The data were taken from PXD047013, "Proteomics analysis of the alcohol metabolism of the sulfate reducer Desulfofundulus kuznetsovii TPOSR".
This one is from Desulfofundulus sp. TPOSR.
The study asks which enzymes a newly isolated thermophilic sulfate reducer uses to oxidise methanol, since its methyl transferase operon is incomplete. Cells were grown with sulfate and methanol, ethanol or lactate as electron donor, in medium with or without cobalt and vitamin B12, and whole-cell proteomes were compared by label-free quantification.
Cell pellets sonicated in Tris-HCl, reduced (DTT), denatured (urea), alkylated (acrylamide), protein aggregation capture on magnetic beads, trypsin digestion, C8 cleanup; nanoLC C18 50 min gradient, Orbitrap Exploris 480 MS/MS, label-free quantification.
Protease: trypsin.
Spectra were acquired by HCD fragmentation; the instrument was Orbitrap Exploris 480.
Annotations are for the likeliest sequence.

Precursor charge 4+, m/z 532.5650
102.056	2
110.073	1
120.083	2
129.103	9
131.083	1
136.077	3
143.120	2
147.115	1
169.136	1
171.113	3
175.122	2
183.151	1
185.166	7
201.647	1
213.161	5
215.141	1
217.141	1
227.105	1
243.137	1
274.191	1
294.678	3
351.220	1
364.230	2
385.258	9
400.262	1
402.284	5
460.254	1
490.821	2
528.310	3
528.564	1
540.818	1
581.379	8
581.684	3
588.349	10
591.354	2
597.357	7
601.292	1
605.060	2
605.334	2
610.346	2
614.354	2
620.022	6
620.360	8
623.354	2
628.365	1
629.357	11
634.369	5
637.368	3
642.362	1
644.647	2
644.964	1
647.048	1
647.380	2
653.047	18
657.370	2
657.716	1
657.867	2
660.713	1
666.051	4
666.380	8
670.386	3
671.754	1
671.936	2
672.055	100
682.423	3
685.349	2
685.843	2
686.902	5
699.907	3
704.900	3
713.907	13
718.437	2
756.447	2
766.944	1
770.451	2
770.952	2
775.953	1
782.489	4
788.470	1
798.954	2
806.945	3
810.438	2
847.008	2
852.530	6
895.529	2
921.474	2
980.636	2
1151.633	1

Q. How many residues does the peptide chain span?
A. 19 residues in total.

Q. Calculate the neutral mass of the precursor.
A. In daltons, 2126.231, from (m/z − 1.00728) × 4.

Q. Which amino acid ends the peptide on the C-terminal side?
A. Lysine, K.

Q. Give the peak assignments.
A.
147.115,y1 +K
402.284,y3 +VR
201.647,y3²⁺
588.349,y5 +GE
294.678,y5²⁺
351.220,y6²⁺ +L
788.470,y7 +S
637.368,y11²⁺
686.902,y12²⁺ +V
581.684,y15³⁺ +RTL
620.022,y16³⁺ +D
653.047,y17³⁺ +V
672.055,y18³⁺ +G
171.113,b2 +LG
642.362,b6
670.386,b12²⁺
713.907,b13²⁺ +S
770.451,b14²⁺ +L
798.954,b15²⁺ +G
129.103,y1-H2O
385.258,y3-NH3
628.365,y11-H2O²⁺
540.818,b10-NH3²⁺
597.357,b11-NH3²⁺
704.900,b13-H2O²⁺
143.120,a2
528.310,prec-NH3⁴⁺
185.166,int. LV-CO
213.161,int. LV
215.141,int. TL
243.137,int. LE
102.056,imm(E)
528.564,prec-NH3⁴⁺ iso1
620.360,y16³⁺ iso1
770.952,b14²⁺ iso1

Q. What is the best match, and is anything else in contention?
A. LGVDRTLVSRLESLGEVRK
Confidence: high, 99%